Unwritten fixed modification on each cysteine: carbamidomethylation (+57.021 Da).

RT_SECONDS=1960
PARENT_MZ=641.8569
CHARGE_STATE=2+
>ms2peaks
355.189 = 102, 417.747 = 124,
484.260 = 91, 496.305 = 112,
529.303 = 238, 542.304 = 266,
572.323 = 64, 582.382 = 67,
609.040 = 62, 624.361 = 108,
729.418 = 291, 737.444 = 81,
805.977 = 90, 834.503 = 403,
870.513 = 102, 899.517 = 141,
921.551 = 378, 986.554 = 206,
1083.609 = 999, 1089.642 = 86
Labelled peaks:
529.303,y5
729.418,y7
899.517,y9
986.554,y10
1083.609,y11
542.304,y11(2+)
624.361,y6-H2O
Suggested sequence: AQPSGISLGPDLK
Chance of being right: 90%
Monoisotopic mass: 1281.6929 Da | Precursor error: +5.0 ppm | Matched intensity: 56% | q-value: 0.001 | Peptide ends: one end was not made by the enzyme | Order taken from the database: A1-Q2, G5-I6, S7-L8, G9-K13

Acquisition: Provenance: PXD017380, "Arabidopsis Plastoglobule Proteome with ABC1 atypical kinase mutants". Source organism: Arabidopsis thaliana. Sample details: strain: Col-0; time: 2.5 weeks growth; medium: soil, 16 hour photoperiod. Protease: trypsin. MS instrument: Q Exactive.